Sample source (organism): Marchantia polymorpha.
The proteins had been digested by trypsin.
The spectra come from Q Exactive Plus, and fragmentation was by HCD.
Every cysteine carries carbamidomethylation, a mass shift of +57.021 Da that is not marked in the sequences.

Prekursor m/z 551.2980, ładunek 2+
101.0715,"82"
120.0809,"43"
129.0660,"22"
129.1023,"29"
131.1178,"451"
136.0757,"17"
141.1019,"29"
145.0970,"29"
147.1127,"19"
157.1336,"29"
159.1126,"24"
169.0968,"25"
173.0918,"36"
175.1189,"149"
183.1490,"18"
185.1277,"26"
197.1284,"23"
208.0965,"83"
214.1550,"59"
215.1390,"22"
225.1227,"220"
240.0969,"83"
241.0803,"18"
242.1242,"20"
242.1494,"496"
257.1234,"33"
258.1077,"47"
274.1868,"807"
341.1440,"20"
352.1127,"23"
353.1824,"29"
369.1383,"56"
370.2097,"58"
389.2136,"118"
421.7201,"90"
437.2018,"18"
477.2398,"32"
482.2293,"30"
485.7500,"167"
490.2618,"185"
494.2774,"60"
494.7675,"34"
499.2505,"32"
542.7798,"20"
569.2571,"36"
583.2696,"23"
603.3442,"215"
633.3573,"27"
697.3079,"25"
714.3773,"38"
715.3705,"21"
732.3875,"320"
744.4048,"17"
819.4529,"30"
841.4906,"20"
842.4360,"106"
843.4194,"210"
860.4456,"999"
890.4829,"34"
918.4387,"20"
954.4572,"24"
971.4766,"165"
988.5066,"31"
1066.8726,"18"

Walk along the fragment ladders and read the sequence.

The 2+ precursor ion, m/z 551.2980, has neutral mass 1100.581 Da.

From the C-terminus, the y series, with water plus one proton (19.018) as its origin:
y1 175.1189: +156.1011 = R
y2 274.1868: +99.0679 = V
y3 389.2136: +115.0268 = D
y4 490.2618: +101.0482 = T
y5 603.3442: +113.0824 = L/I
y6 732.3875: +129.0433 = E
y7 860.4456: +128.0581 = Q
y8 988.5066: +128.0610 = Q
Delta mass, final y ion to intact peptide (MH+): 113.08 = L/I

Reading the b ions from the N-terminus, with a proton (1.007) as the start:
b2 242.1494: +241.1421 = perhaps L/I + Q (order unknown)
b3 370.2097: +128.0603 = Q
b4 499.2505: +129.0408 = E

LQQELTDVR matches; calculated mass 1100.583 Da. The steps do not tell L from I, so the letters chosen there are not shown by the ladders.

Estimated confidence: secure
Annotation: Q immonium at 101.0715, y1 at 175.1189, int LT-H2O at 197.1284, a2 at 214.1550, int LT at 215.1390, b2-NH3 at 225.1227, int QE-H2O at 240.0969, b2 at 242.1494, int QQ at 257.1234, int QE at 258.1077, y2 at 274.1868, b3-NH3 at 353.1824, b3 at 370.2097, y3 at 389.2136, y7-H2O²⁺ at 421.7201, y8-H2O²⁺ at 485.7500, y4 at 490.2618, b4 at 499.2505, prec-NH3²⁺ at 542.7798, y5 at 603.3442, y6-H2O at 714.3773, y6 at 732.3875, y7-H2O at 842.4360, y7-NH3 at 843.4194, y7 at 860.4456, y8-NH3 at 971.4766, y8 at 988.5066